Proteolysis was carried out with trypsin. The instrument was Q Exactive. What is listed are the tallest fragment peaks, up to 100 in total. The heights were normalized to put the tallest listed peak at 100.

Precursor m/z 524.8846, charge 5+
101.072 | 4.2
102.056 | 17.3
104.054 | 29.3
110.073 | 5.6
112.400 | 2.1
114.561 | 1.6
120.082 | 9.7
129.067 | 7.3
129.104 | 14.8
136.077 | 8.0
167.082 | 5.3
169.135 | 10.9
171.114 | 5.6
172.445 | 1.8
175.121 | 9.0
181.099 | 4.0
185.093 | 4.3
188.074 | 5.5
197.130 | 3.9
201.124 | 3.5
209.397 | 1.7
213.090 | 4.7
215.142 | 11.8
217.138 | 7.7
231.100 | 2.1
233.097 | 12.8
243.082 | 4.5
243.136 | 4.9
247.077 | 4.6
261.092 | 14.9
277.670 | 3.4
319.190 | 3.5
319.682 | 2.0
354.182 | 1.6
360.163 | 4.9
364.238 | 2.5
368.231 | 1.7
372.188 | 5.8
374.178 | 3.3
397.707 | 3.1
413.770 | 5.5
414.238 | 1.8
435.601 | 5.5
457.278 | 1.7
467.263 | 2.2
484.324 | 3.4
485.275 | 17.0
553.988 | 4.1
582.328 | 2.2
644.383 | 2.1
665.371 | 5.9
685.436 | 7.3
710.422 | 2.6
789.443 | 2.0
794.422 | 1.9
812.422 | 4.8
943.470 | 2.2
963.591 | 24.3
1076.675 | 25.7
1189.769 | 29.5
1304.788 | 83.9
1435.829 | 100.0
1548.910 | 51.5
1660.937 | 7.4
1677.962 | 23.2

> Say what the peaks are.
y_1 +R 175.121, y_4 +PVL 484.324, y_6^2 +SR 364.238, y_7^2 +V 413.770, y_8 +H 963.591, y_9 +L 1076.675, y_10 +I 1189.769, y_11 +D 1304.788, y_11^3 435.601, y_12 +M 1435.829, y_13 +L 1548.910, y_14 +E 1677.962, b_2 +AG 129.067, b_4 +DK 372.188, b_5 +L 485.275, b_6 +P 582.328, b_8 +TE 812.422, b_9 +M 943.470, y_11-NH3^2 644.383, y_14-NH3 1660.937, b_4-H2O 354.182, b_5-H2O 467.263, b_7-H2O 665.371, b_8-H2O^2 397.707, a_2 101.072, a_5 457.278, internal PV-CO 169.135, internal PV 197.130, internal TE-H2O 213.090, internal EL-CO 215.142, internal TE 231.100, internal EM-CO 233.097, internal EM-H2O 243.082, internal EL 243.136, internal MD 247.077, internal EM 261.092, internal LMD 360.163, internal MEL 374.178, internal GDKL 414.238, imm E 102.056, imm M 104.054, imm H 110.073

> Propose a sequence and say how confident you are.
AGDKLPTEMELMDILHVSRPVLR
Assignment confidence: very strong

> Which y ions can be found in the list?
y1, y4, y6, y7, y8, y9, y10, y11, y12, y13 and y14.

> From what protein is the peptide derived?
Uncharacterized HTH-type transcriptional regulator YcbG (ycbG, P42239), residues 37 to 59.

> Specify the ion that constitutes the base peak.
The peak at m/z 1435.829 is assigned to y_12, which represents the last 12 residues (MDILHVSRPVLR), charge 1+.